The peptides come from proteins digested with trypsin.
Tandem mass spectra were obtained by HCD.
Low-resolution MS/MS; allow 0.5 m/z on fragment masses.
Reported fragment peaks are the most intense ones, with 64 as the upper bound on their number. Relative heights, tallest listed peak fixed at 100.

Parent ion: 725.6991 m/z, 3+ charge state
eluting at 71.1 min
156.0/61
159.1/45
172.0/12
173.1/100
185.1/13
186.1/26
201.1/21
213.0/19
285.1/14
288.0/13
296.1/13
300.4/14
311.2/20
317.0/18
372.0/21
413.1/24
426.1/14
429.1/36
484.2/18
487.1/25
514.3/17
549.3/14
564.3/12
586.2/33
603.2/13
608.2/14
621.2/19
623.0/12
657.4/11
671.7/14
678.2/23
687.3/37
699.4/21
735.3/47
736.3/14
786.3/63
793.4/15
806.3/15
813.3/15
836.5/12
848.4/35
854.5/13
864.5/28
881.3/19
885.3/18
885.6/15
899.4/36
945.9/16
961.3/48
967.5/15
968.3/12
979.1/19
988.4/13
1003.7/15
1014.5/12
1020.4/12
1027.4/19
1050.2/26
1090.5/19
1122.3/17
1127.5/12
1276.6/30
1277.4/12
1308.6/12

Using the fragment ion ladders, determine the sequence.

The neutral mass calculated from the precursor m/z 725.6991 and charge 3+ is 2174.075 Da.

y-ion series, C-terminus onward, starting at 19.018 (water plus a proton):
y1 156.0: +137.0 = H
y2 285.1: +129.1 = E
y3 413.1: +128.0 = K/Q
y4 484.2: +71.1 = A
y5 621.2: +137.0 = H
y6 735.3: +114.1 = N
y7 848.4: +113.1 = L/I
y8 961.3: +112.9 = L/I
y9 1090.5: +129.2 = E
y10 1276.6: +186.1 = W
Step from the last y ion to MH+: 898.5 = a gap that this step does not resolve

Reading from the N-terminal end, the b series starts at a proton (1.007):
b2 201.1: +200.1 = a mass that would fit A + E, or L/I + S, or T + V
b 687.3: +486.2 = a gap that this step does not resolve
b 786.3: +99.0 = V
b 899.4: +113.1 = L/I

Together the steps give <200.1><486.2>VLWELLNHA(K/Q)EH, with each open stretch written as its mass. L is written for L/I.

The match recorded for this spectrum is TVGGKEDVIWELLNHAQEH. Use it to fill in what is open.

200.1: TV, 200.116 by calculation
486.2: GGKED, 486.207 by calculation
Calculated mass 2174.076 Da; observed 2174.075 Da.

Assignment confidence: 99%
Assigned peaks:
- 156.0: y1+
- 159.1: imm. W
- 173.1: a2+
- 201.1: b2+
- 285.1: y2+
- 311.2: y5++
- 413.1: y3+
- 484.2: y4+
- 603.2: y5-H2O+
- 621.2: y5+
- 687.3: b7+
- 735.3: y6+
- 736.3: y6+ M+1
- 786.3: b8+
- 793.4: y13-H2O++
- 848.4: y7+
- 899.4: b9+
- 945.9: b17++
- 961.3: y8+
- 988.4: y17++
- 1090.5: y9+
- 1276.6: y10+
- 1277.4: y10+ M+1